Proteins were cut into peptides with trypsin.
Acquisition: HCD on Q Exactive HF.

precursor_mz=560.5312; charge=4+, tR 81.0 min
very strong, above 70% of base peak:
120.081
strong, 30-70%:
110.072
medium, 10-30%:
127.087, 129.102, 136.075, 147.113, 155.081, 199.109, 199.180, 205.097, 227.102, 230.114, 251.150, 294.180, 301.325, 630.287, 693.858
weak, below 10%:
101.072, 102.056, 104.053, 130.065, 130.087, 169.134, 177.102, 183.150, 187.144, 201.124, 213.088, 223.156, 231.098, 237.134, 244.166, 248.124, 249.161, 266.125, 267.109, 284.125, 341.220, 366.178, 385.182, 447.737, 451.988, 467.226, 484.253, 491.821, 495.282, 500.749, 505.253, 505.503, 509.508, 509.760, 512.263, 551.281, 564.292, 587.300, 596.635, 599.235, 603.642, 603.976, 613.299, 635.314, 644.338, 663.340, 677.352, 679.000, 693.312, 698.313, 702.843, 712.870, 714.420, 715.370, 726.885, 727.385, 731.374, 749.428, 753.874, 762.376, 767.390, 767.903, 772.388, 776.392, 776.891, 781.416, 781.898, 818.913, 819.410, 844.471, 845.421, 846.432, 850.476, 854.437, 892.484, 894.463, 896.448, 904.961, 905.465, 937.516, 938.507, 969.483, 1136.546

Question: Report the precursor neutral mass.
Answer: The expression (m/z − 1.00728) × 4 evaluates to 2238.096 Da.

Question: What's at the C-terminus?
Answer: T, threonine.

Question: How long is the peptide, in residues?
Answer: It contains 19 residues.

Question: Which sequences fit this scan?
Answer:
* FGPETAIPRELMFHEVHQT [confident, 99%]

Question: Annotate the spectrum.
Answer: 101.07: Imm-Q; 102.06: y1-H2O; 104.05: Imm-M; 110.07: Imm-H; 120.08: Imm-F; 177.10: a2; 205.10: b2; 230.11: y2-H2O; 231.10: y2-NH3; 248.12: y2; 284.13: internal-GPE; 366.18: internal-HEV; 385.18: y3; 467.23: y4-NH3; 484.25: y4; 509.51: y17^4+; 509.76: y17^4+ isotope; 603.64: y15^3+; 603.98: y15^3+ isotope; 613.30: y5; 663.34: b12-NH3^2+; 679.00: y17^3+; 762.38: y12^2+; 818.91: y13^2+; 819.41: y13^2+ isotope; 845.42: y14-H2O^2+; 854.44: y14^2+; 896.45: y15-NH3^2+; 904.96: y15^2+; 905.47: y15^2+ isotope; 969.48: y16^2+